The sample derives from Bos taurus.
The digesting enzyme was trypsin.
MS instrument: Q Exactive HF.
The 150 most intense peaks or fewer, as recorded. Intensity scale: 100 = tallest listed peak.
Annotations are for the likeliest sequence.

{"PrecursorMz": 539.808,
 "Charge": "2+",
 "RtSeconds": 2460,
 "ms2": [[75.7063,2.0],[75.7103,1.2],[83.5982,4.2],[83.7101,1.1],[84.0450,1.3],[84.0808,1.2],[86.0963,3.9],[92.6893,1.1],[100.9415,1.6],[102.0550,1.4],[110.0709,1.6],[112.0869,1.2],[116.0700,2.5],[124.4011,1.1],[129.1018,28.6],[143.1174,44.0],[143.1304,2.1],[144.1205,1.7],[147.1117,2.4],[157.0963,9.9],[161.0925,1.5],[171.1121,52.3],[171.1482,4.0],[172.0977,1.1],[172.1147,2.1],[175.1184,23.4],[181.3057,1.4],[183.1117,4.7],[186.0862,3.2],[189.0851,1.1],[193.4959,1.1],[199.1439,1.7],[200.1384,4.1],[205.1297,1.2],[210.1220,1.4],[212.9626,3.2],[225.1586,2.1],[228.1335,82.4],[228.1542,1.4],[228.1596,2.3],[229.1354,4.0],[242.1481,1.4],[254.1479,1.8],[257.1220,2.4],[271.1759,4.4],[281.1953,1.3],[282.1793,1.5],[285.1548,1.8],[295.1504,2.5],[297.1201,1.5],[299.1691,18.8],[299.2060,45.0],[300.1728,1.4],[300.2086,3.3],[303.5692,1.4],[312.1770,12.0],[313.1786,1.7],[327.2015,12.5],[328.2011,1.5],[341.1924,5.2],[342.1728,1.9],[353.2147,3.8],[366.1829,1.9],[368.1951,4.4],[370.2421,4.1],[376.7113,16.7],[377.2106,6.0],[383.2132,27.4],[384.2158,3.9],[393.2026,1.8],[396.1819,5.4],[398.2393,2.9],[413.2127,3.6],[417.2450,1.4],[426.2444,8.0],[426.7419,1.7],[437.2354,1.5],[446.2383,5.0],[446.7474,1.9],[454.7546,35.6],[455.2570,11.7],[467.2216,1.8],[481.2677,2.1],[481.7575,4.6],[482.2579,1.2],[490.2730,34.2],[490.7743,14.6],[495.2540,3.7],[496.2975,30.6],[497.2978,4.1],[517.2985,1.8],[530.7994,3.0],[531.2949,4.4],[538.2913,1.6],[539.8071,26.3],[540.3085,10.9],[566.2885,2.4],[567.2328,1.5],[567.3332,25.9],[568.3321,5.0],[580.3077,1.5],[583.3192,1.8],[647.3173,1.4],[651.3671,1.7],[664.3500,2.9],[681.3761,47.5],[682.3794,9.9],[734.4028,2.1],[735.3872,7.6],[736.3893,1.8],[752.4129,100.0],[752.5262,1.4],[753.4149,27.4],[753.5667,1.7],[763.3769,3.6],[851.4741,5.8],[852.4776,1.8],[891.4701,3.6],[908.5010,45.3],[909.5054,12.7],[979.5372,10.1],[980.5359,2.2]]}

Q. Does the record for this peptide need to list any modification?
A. No, none.

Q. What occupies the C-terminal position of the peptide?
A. R (arginine).

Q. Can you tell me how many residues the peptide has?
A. It has 11 residues.

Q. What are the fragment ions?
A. 86.0963 Imm-L/I; 110.0709 Imm-H; 112.0869 Imm-R-NH3; 129.1018 int(GV-CO); 143.1174 a2; 144.1205 a2+i; 157.0963 int(GV); 171.1121 b2; 172.1147 b2+i; 175.1184 y1; 186.0862 int(AN); 200.1384 a3; 210.1220 b3-H2O; 228.1335 b3; 229.1354 b3+i; 257.1220 int(ANA); 285.1548 int(VAN); 295.1504 y2-NH3; 299.1691 int(NAL); 299.2060 a4; 300.1728 int(NAL)+i; 300.2086 a4+i; 312.1770 y2; 313.1786 y2+i; 327.2015 b4; 341.1924 y6^2; 366.1829 y3-NH3; 368.1951 y7-NH3^2; 370.2421 a5; 376.7113 y7^2; 377.2106 y7^2+i; 383.2132 y3; 384.2158 y3+i; 398.2393 b5; 426.2444 y8^2; 426.7419 y8^2+i; 446.2383 y9-NH3^2; 454.7546 y9^2; 455.2570 y9^2+i; 481.7575 y10-NH3^2; 482.2579 y10-NH3^2+i; 490.2730 y10^2; 490.7743 y10^2+i; 495.2540 b6-NH3; 496.2975 y4; 497.2978 y4+i; 530.7994 parent-H2O^2; 531.2949 parent-NH3^2; 539.8071 parent^2; 540.3085 parent^2+i; 566.2885 b7-NH3; 567.3332 y5; 568.3321 y5+i; 583.3192 b7; 664.3500 y6-NH3; 681.3761 y6; 682.3794 y6+i; 735.3872 y7-NH3; 736.3893 y7-NH3+i; 752.4129 y7; 753.4149 y7+i; 851.4741 y8; 852.4776 y8+i; 891.4701 y9-NH3; 908.5010 y9; 909.5054 y9+i; 979.5372 y10; 980.5359 y10+i

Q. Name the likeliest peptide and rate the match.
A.
1. VAGVANALAHR (confidence 99%)